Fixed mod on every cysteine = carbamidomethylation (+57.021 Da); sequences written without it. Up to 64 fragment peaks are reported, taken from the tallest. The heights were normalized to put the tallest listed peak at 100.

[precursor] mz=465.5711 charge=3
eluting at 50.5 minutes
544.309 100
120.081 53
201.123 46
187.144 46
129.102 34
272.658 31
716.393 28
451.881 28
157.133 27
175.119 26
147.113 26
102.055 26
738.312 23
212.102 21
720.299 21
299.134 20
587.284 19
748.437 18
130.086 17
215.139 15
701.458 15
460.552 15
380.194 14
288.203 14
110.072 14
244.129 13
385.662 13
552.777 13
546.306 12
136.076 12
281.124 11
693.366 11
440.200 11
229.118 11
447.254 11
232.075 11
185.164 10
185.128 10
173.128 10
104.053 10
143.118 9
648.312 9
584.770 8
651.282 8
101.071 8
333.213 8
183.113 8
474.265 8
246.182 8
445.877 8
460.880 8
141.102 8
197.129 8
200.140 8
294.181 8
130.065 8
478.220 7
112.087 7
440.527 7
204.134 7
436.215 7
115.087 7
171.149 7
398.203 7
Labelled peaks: 544.309 = y5 | 120.081 = immonium F | 129.102 = y1-18 | 272.658 = y5^2 | 147.113 = y1 | 102.055 = immonium E | 738.312 = b6 | 720.299 = b6-18 | 299.134 = int PNS | 130.086 = y1-17 | 244.129 = b2 | 281.124 = int PNS-18 | 447.254 = y4 | 104.053 = immonium M | 651.282 = b5 | 333.213 = y3 | 246.182 = y2 | 398.203 = int PNSV
Ranked matches:
1. KDFMESLPNSVK [near certain]
Molecular formula: C61H99N15O20S
Error: +0.2 ppm
Explained intensity: 41%
Backbone bonds with an ion: 8 of 11
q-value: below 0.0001
Source protein: Nucleosome assembly protein 1-like 5 (Nap1l5, Q9JJF0)
Position in protein: 54-65
Organism: Mus musculus

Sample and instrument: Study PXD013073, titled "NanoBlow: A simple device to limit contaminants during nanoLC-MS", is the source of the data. organism=Mus musculus. Sample conditions: material: brain tryptic digest; dose: 100 ng peptide injected. Digested with trypsin. The spectra come from Q Exactive, and fragmentation was by HCD.